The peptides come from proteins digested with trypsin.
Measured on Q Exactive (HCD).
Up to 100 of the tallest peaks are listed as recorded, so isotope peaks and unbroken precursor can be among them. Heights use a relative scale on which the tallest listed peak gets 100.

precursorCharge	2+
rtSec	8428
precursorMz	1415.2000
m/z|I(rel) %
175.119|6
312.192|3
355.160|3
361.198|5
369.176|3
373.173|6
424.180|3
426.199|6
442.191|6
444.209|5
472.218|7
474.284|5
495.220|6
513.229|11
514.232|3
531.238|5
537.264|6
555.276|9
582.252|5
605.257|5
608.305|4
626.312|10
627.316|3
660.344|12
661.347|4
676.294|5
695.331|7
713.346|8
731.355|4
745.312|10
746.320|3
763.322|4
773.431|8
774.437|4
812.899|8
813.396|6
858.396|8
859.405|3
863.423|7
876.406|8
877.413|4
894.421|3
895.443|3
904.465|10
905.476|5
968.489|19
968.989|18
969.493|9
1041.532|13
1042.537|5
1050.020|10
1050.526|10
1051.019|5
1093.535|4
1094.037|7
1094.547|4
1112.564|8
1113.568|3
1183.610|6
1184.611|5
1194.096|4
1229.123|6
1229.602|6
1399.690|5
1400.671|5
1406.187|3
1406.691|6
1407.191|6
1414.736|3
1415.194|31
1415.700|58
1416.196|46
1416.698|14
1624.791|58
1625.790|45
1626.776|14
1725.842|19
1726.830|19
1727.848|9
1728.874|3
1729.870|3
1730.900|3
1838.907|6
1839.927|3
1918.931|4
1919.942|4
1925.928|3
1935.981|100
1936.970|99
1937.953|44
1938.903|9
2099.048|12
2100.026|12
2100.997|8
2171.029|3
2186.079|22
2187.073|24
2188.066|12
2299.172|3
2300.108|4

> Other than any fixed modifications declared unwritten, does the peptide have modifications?
The answer is no.

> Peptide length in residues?
Residues: 26.

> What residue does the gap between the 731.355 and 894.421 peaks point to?
That is a gap of 163.066, so it matches tyrosine (Y) (residue mass 163.063).

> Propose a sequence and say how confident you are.
ASVDASISYPITPQSEAAHMLGELWR 99%

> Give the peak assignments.
175.119 y1 | 312.192 internal-PIT | 355.160 b4-H2O | 361.198 y2 | 373.173 b4 | 426.199 b5-H2O | 442.191 internal-PQSE | 444.209 b5 | 474.284 y3 | 513.229 b6-H2O | 514.232 b6-H2O iso1 | 531.238 b6 | 626.312 b7-H2O | 627.316 b7-H2O iso1 | 660.344 y5 | 661.347 y5 iso1 | 713.346 b8-H2O | 731.355 b8 | 773.431 y6 | 774.437 y6 iso1 | 812.899 y14^2+ | 813.396 y14^2+ iso1 | 863.423 y15^2+ | 876.406 b9-H2O | 877.413 b9-H2O iso1 | 894.421 b9 | 904.465 y7 | 905.476 y7 iso1 | 968.489 y17^2+ | 968.989 y17^2+ iso1 | 969.493 y17^2+ iso2 | 1041.532 y8 | 1042.537 y8 iso1 | 1050.020 y18^2+ | 1050.526 y18^2+ iso1 | 1051.019 y18^2+ iso2 | 1093.535 y19^2+ | 1094.037 y19^2+ iso1 | 1094.547 y19^2+ iso2 | 1112.564 y9 | 1113.568 y9 iso1 | 1183.610 y10 | 1184.611 y10 iso1 | 1229.123 y22^2+ | 1399.690 y12 | 1406.187 parent-H2O^2+ | 1406.691 parent-H2O^2+ iso1 | 1407.191 parent-H2O^2+ iso2 | 1415.194 parent^2+ | 1415.700 parent^2+ iso1 | 1416.196 parent^2+ iso2 | 1416.698 parent^2+ iso3 | 1624.791 y14 | 1625.790 y14 iso1 | 1725.842 y15 | 1838.907 y16 | 1918.931 y17-NH3 | 1919.942 y17-NH3 iso1 | 1925.928 b19 | 1935.981 y17 | 1936.970 y17 iso1 | 2099.048 y18 | 2186.079 y19 | 2187.073 y19 iso1 | 2188.066 y19 iso2 | 2299.172 y20